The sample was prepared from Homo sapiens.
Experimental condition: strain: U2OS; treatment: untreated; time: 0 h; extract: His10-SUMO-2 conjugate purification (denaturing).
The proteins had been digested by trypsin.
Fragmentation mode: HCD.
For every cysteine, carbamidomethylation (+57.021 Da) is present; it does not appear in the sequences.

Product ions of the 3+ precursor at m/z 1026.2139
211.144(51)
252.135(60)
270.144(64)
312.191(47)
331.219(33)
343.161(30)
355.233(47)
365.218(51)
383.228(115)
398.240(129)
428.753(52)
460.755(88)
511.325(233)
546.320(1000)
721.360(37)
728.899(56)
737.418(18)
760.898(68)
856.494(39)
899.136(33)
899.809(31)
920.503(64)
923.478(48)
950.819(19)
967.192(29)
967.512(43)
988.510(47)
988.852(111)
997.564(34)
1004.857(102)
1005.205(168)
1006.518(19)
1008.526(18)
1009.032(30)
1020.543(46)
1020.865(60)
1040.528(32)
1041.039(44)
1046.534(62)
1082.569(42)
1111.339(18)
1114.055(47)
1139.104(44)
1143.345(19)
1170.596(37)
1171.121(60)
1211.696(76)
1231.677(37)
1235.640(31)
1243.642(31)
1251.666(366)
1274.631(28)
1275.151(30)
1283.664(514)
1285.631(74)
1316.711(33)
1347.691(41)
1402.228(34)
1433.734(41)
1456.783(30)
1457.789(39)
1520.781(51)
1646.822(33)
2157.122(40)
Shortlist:
- IPTAKPELFAYPLDWSIVDSILM(ox)ERR	0.90
Modified residues: oxidation on M23; Precursor error: +3.1 ppm; Matched intensity: 51%; Measured neutral mass: 3075.620 Da; Order not fixed by the main ion series: P6-E7, A10-Y11, P12-D14, W15-D19, S20-E24
Peak annotations: 331.219 [y2], 920.503 [y7], 460.755 [y7 2+], 1520.781 [y12], 760.898 [y12 2+], 923.478 [y15 2+], 1040.528 [y17 2+], 1114.055 [y18 2+], 1170.596 [y19 2+], 1283.664 [y21 2+], 1347.691 [y22 2+], 1433.734 [y24 2+], 988.510 [y25 3+], 211.144 [b2], 312.191 [b3], 383.228 [b4], 511.325 [b5], 737.418 [b7], 997.564 [b9], 1231.677 [b11], 2157.122 [b19], 856.494 [y7-CH4SO], 428.753 [y7-CH4SO 2+], 1316.711 [y11-H2O], 1456.783 [y12-CH4SO], 728.899 [y12-CH4SO 2+], 1008.526 [y17-CH4SO 2+], 1274.631 [y21-H2O 2+], 1275.151 [y21-NH3 2+], 365.218 [b4-H2O], 355.233 [a4], 1020.543 [precursor-NH3 3+], 252.135 [internal PTA-H2O], 270.144 [internal PTA], 398.240 [internal PTAK], 988.852 [y25 3+ iso1], 1009.032 [y17-CH4SO 2+ iso1], 1041.039 [y17 2+ iso1], 1457.789 [y12-CH4SO iso1]